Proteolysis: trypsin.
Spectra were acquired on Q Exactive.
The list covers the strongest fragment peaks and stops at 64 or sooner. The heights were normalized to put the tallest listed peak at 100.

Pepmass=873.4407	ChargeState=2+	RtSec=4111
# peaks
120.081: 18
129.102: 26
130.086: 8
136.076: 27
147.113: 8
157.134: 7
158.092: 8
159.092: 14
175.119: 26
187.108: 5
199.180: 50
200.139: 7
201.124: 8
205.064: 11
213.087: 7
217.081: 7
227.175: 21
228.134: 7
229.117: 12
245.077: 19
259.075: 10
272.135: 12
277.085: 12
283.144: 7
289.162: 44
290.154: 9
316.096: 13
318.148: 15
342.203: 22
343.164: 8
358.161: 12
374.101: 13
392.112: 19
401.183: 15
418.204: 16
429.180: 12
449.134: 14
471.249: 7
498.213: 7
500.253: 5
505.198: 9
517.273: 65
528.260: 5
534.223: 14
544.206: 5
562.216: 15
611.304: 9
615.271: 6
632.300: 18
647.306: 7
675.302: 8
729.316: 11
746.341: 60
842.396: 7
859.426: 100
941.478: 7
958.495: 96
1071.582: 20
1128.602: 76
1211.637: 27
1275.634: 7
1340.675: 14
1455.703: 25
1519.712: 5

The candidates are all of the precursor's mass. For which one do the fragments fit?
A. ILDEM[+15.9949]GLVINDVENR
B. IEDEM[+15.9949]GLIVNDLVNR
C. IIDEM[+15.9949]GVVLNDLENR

Final answer: A, ILDEM[+15.9949]GLVINDVENR.

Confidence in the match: 99%
Peaks accounted for:
- y1, 175.119
- y2, 289.162
- y3, 418.204
- y4, 517.273
- y5, 632.300
- y6, 746.341
- y7, 859.426
- y8, 958.495
- y9, 1071.582
- y10, 1128.602
- y11, 1275.634
- y13, 1519.712
- b2, 227.175
- b3, 342.203
- b4, 471.249
- b6, 675.302
- y1-NH3, 158.092
- y2-NH3, 272.135
- y5-NH3, 615.271
- y6-NH3, 729.316
- y7-NH3, 842.396
- y11-CH4SO, 1211.637
- y12-CH4SO, 1340.675
- y13-CH4SO, 1455.703
- b6-CH4SO, 611.304
- a2, 199.180
- a6, 647.306
- internal-IN-CO, 200.139
- internal-LD-CO, 201.124
- internal-M[+15.9949]G, 205.064
- internal-DE-CO, 217.081
- internal-IN, 228.134
- internal-LD, 229.117
- internal-DE, 245.077
- internal-EM[+15.9949]-H2O, 259.075
- internal-EM[+15.9949], 277.085
- internal-M[+15.9949]GL, 318.148
- internal-IND, 343.164
- internal-LDE, 358.161
- internal-DEM[+15.9949]-H2O, 374.101
- internal-DEM[+15.9949], 392.112
- internal-DEM[+15.9949]G, 449.134
- internal-LDEM[+15.9949], 505.198